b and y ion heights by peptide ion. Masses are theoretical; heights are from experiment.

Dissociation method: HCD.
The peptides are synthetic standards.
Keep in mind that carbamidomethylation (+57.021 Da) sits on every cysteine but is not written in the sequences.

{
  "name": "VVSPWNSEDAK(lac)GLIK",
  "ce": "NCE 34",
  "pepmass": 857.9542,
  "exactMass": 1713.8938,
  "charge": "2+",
  "mz_array": [147.1128,199.1441,260.1969,286.1761,373.2809,383.2289,430.3024,630.4185,666.8433,683.3511,701.4556,715.3698,758.8857,816.4825,945.5251,1032.5571,1146.6001,1332.6794,1429.7322,1516.7642],
  "intensity_array": [35.1,42.2,25.6,13.2,3.8,1.5,34.8,19.4,4.9,1.1,28.5,43.7,14.3,29.8,28.5,63.0,100.0,42.6,32.3,20.8],
  "ann": ["y1","b2","y2","b3","y3","b4","y4","y5","y11 2+","b6","y6","y12 2+","y13 2+","y7","y8","y9","y10","y11","y12","y13"]
}

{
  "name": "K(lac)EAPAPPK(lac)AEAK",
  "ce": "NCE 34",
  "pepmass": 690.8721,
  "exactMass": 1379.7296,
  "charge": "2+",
  "mz_array": [147.1128,218.1499,330.1660,347.1925,358.2029,401.2031,406.7292,418.2296,490.7742,498.2558,526.2928,569.2930,618.3457,666.3457,715.3985,763.3985,812.4512,883.4883,963.5146,980.5411,1034.5516,1051.5782,1163.5942,1180.6208],
  "intensity_array": [4.8,4.7,36.6,1.5,0.7,49.4,17.1,3.4,2.5,3.5,2.7,3.1,1.7,6.7,12.7,2.9,100.0,12.0,0.8,52.3,0.8,30.3,1.3,4.8],
  "ann": ["y1","y2","b2","y3","y6 2+","b3","y7 2+","y4","y9 2+","b4","y10 2+","b5","y5","b6","y6","b7","y7","y8","b8","y9","b9","y10","b10","y11"]
}

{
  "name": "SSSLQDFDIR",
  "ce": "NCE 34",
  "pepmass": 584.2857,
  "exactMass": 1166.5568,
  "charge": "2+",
  "mz_array": [175.0713,175.1190,262.1034,288.2030,550.2984,665.3253,793.3839,906.4680,993.5000],
  "intensity_array": [14.3,60.4,8.8,100.0,28.9,60.3,65.9,17.2,20.9],
  "ann": ["b2","y1","b3","y2","y4","y5","y6","y7","y8"]
}

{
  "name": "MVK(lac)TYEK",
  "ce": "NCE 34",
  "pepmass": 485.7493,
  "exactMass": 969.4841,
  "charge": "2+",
  "mz_array": [147.1128,231.1162,276.1554,370.6949,420.2291,431.2323,439.2187,532.2800,540.2664,740.3825,839.4509],
  "intensity_array": [17.1,10.6,13.3,2.9,5.6,6.3,29.6,1.7,42.7,100.0,43.2],
  "ann": ["y1","b2","y2","y5 2+","y6 2+","b3","y3","b4","y4","y5","y6"]
}

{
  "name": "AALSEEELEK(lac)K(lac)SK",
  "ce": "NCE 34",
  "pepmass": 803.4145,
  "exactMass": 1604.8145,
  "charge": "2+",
  "mz_array": [143.0815,147.1128,234.1448,256.1656,343.1976,434.2609,601.2828,634.3770,763.4196,876.5037,1005.5463,1134.5889,1263.6315,1350.6635],
  "intensity_array": [31.8,53.8,45.9,42.1,18.0,100.0,15.7,68.9,70.4,64.7,54.0,62.5,32.0,80.3],
  "ann": ["b2","y1","y2","b3","b4","y3","b6","y4","y5","y6","y7","y8","y9","y10"]
}

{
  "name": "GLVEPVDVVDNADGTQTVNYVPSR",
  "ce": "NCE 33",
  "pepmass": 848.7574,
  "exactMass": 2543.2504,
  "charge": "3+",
  "mz_array": [171.1128,175.1190,180.1055,262.1510,270.1812,359.2037,399.2238,458.2722,468.2509,496.2766,595.3450,621.3355,710.3719,735.3784,809.4404,834.4468,908.5088,935.4945,1063.5531,1164.6007,1208.6157,1221.6222,1323.6427,1336.6492,1407.6863,1636.7561],
  "intensity_array": [18.6,11.4,1.3,4.7,29.0,100.0,13.3,26.9,2.2,1.6,3.4,23.8,5.5,65.6,8.4,25.0,2.5,33.0,17.1,3.4,1.8,11.3,1.6,8.6,3.5,4.6],
  "ann": ["b2","y1","y3 2+","y2","b3","y3","b4","y4","y8 2+","b5","b6","y5","b7","y6","b8","y7","b9","y8","y9","y10","b12","y11","b13","y12","y13","y15"]
}

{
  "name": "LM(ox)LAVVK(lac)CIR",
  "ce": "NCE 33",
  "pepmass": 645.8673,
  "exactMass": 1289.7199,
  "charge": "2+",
  "mz_array": [175.1190,261.1267,288.2030,374.2108,445.2479,558.8114],
  "intensity_array": [61.9,100.0,18.7,44.2,15.9,8.0],
  "ann": ["y1","b2","y2","b3","b4","b9 2+"]
}

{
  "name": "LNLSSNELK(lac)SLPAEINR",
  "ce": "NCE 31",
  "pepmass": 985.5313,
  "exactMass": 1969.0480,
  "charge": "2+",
  "mz_array": [175.1190,228.1343,289.1619,341.2183,402.2459,428.2504,515.2824,531.2885,536.2877,550.3090,579.8037,602.3256,606.8510,629.3253,636.3457,671.3723,699.3784,758.3679,812.4625,871.4520,898.4755,899.4945,1071.5681,1099.6106,1158.6001,1212.6947,1271.6842,1341.7373,1455.7802,1542.8123,1629.8442,1742.9283],
  "intensity_array": [15.4,61.5,13.5,13.7,12.3,7.0,1.7,13.8,0.2,0.9,0.4,3.9,0.2,1.3,0.9,0.3,100.0,6.1,26.3,2.6,0.3,56.7,3.0,25.7,0.6,16.9,1.7,6.6,4.7,9.1,4.4,1.4],
  "ann": ["y1","b2","y2","b3","y3","b4","b5","y4","b9 2+","y9 2+","b10 2+","y5","y10 2+","b6","b11 2+","y11 2+","y6","b7","y7","b8","b16 2+","y8","b9","y9","b10","y10","b11","y11","y12","y13","y14","y15"]
}

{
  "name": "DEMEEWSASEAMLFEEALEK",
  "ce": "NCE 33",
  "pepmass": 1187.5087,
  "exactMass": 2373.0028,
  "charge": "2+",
  "mz_array": [147.1128,245.0768,276.1554,376.1173,389.2395,460.2766,505.1599,589.3192,634.2025,718.3618,820.2818,865.4302,907.3138,978.5142,1109.5547,1180.5918,1309.6344,1396.6665,1467.7036,1554.7356,1740.8149],
  "intensity_array": [18.9,100.0,19.4,33.4,20.3,31.7,33.8,27.8,26.8,27.1,10.7,55.0,7.7,29.8,27.0,33.3,20.3,48.4,32.4,38.4,13.2],
  "ann": ["y1","b2","y2","b3","y3","y4","b4","y5","b5","y6","b6","y7","b7","y8","y9","y10","y11","y12","y13","y14","y15"]
}

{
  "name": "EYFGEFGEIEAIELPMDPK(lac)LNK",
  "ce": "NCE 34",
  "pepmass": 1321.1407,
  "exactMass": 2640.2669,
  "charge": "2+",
  "mz_array": [147.1128,261.1557,293.1132,374.2398,440.1816,497.2031,574.3559,626.2457,671.4086,773.3141,786.4356,830.3356,917.4761,959.3781,1014.5289,1072.4622,1127.6129,1201.5048,1256.6555,1272.5419,1369.7396,1440.7767,1569.8192,1682.9033],
  "intensity_array": [3.0,7.8,4.5,8.8,3.4,3.1,4.4,3.3,100.0,2.9,8.6,3.6,1.2,5.4,51.9,3.1,11.7,2.2,9.5,3.1,5.9,5.8,5.3,2.1],
  "ann": ["y1","y2","b2","y3","b3","b4","y4","b5","y5","b6","y6","b7","y7","b8","y8","b9","y9","b10","y10","b11","y11","y12","y13","y14"]
}

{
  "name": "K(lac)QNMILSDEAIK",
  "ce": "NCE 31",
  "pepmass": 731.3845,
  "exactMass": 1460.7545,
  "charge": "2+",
  "mz_array": [147.1128,260.1969,329.1819,331.2340,388.2134,400.7204,443.2249,444.2364,460.2766,566.2712,574.2654,601.7897,631.3265,662.3356,687.3494,775.4196,800.4335,887.4655,888.5037,1002.4924,1019.5442,1133.5870,1261.6456],
  "intensity_array": [24.3,16.7,77.5,16.9,1.3,0.6,52.1,16.4,21.7,3.0,35.5,2.3,3.3,38.0,8.6,63.2,5.0,2.2,61.8,0.7,31.0,100.0,8.7],
  "ann": ["y1","y2","b2","y3","y7 2+","b6 2+","b3","b7 2+","y4","b9 2+","b4","b10 2+","y11 2+","y6","b5","y7","b6","b7","y8","b8","y9","y10","y11"]
}

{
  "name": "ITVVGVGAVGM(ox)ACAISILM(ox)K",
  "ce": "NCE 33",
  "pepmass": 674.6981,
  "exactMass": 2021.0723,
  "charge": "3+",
  "mz_array": [147.1128,215.1390,294.1482,314.2074,407.2323,413.2758,470.2973,520.3163,607.3484,697.4243,720.4324,791.4695],
  "intensity_array": [53.5,81.2,52.5,46.5,60.7,12.4,17.4,27.1,100.0,22.9,47.5,55.5],
  "ann": ["y1","b2","y2","b3","y3","b4","b5","y4","y5","b8","y6","y7"]
}